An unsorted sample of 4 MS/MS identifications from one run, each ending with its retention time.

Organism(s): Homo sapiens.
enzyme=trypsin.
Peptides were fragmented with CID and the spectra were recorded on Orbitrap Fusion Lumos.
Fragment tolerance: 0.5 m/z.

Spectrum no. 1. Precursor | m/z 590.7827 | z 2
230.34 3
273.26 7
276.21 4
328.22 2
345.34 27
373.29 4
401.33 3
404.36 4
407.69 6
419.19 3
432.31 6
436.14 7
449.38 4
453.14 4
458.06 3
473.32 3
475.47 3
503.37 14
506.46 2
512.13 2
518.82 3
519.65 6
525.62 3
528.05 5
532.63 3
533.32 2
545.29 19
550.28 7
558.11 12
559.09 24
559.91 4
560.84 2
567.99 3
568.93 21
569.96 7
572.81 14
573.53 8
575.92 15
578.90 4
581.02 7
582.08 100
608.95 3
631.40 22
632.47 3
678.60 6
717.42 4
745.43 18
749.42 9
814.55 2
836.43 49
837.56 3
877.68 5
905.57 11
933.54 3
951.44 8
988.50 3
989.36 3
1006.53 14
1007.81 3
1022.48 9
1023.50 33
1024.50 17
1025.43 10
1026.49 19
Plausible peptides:
- [TMT6plex]-DSAQNC[Carbamidomethyl]TR (high)
Assignments: y2 (276.21), y3 (436.14), y4 (550.28), y6 (749.42), y7 (836.43), b1 (345.34), b2 (432.31), b3 (503.37), b4 (631.40), b5 (745.43), b6 (905.57), b7 (1006.53), y4-NH3 (533.32), b7-H2O (988.50), a2 (404.36), a5 (717.42), prec-H2O++ (582.08), b4 13C (632.47), y7 13C (837.56)
RT: 11.5 min

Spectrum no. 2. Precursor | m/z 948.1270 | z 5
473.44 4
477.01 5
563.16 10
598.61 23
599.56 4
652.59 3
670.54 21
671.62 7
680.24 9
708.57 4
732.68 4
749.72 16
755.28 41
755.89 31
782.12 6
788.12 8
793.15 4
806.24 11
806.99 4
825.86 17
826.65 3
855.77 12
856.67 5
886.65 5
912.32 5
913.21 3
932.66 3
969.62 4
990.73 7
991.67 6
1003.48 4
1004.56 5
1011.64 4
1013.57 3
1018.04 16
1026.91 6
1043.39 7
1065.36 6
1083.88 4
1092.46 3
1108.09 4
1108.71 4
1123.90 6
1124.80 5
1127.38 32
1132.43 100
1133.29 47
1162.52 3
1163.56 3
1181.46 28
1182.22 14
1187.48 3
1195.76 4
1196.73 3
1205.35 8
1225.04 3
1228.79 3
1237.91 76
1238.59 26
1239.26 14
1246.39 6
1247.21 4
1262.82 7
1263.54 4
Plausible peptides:
- [TMT6plex]-IITIPPFLAYGEDGDGK[TMT6plex]DIPGQASLVFDVALLDLHNPK[TMT6plex] (high)
Assignments: y2 (473.44), y12++ (806.24), y13++ (855.77), y19++ (1132.43), y19+++ (755.28), y21++ (1246.39), y28+++ (1127.38), y30+++ (1205.35), b4 (670.54), b7 (1011.64), b8++ (563.16), b9 (1195.76), b9++ (598.61), b10++ (680.24), b19++ (1237.91), y29+++ or b18++ (1181.46), b4 13C (671.62), b9 13C (1196.73)
RT: 157.0 min

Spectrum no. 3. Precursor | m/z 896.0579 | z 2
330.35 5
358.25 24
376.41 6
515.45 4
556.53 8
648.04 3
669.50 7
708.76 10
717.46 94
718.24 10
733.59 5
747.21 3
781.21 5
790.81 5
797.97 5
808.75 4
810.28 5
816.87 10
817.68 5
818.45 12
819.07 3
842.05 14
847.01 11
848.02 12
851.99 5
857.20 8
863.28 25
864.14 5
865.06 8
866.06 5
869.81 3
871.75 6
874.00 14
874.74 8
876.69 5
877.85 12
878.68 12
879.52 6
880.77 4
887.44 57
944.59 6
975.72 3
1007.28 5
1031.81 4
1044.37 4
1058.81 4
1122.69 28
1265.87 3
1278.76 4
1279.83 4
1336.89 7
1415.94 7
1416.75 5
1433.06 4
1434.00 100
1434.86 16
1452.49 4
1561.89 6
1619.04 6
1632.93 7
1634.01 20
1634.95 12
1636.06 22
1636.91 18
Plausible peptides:
- [TMT6plex]-QPTIFQNK[TMT6plex]K[TMT6plex] (high)
Assignments: y1 (376.41), y2 (733.59), y4 (975.72), y5 (1122.69), y7 (1336.89), y8 (1434.00), y8++ (717.46), b1 (358.25), b3 (556.53), b4 (669.50), b6 (944.59), b7 (1058.81), a1 (330.35), b8++ or y8-H2O++ (708.76), prec-H2O++ (887.44), y8 13C (1434.86)
RT: 68.6 min

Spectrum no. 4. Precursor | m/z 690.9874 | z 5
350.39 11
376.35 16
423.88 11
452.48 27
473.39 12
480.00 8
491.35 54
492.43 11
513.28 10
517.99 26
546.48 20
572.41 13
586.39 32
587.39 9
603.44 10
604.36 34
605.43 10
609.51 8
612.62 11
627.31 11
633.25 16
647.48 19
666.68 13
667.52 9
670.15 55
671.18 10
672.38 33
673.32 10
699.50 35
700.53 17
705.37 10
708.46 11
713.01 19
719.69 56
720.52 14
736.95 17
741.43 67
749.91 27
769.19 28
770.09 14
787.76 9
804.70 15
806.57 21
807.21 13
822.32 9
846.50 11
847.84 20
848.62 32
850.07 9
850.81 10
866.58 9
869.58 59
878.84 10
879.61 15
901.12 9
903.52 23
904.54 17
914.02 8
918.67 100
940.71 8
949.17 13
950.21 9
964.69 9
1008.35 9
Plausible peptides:
- [TMT6plex]-ENILFGMGNPLLDISAVVDK[TMT6plex]DFLDK[TMT6plex] (high)
Assignments: y1 (376.35), y2 (491.35), y3 (604.36), y5 (866.58), y7++ (670.15), y8++ (719.69), y9++ (769.19), y10++ (804.70), y20+++ (869.58), b3 (586.39), b4 (699.50), b5 (846.50), b6 (903.52), b2 or y2-H2O (473.39), y2 13C (492.43), y3 13C (605.43), b4 13C (700.53)
RT: 164.5 min